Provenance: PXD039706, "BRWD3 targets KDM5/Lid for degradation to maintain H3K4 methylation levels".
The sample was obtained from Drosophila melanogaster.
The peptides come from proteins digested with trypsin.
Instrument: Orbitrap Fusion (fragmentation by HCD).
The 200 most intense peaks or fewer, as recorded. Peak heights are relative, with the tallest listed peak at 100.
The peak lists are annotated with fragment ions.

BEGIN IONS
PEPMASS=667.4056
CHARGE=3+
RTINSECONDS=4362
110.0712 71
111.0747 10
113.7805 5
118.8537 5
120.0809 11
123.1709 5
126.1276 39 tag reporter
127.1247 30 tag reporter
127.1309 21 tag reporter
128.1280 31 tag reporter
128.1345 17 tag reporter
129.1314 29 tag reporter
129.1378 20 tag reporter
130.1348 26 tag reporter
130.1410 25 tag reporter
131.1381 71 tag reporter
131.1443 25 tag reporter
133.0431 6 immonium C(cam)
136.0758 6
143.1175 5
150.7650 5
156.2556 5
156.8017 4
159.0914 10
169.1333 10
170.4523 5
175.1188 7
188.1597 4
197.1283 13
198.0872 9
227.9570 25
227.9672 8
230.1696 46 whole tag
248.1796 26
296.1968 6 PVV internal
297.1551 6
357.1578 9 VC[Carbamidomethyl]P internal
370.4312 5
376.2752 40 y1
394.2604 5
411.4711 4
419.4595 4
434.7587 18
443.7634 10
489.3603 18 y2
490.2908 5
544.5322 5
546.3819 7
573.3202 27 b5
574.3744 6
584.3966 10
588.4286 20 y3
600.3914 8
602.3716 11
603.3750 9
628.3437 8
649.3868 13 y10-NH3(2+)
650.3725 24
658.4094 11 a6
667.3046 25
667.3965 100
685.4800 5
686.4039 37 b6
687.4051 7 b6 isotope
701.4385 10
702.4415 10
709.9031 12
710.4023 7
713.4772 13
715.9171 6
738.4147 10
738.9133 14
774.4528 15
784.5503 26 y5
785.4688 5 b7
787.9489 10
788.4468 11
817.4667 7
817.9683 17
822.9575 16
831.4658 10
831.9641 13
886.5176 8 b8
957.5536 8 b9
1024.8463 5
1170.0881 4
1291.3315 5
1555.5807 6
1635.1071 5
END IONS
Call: [TMT6plex]-ASAGGLVTAVC[Carbamidomethyl]PVVIK[TMT6plex], 0.99
PTMs: a TMT 6/10/11-plex tag on the N-terminus, carbamidomethylation on C11 and a TMT 6/10/11-plex tag on K16
Formula: C84[13C]8H160N20[15N]2O24S
Matched intensity: 46%
Protein's organism: Drosophila melanogaster
Order taken from the database: A1-G5, V10-C11, P12-V13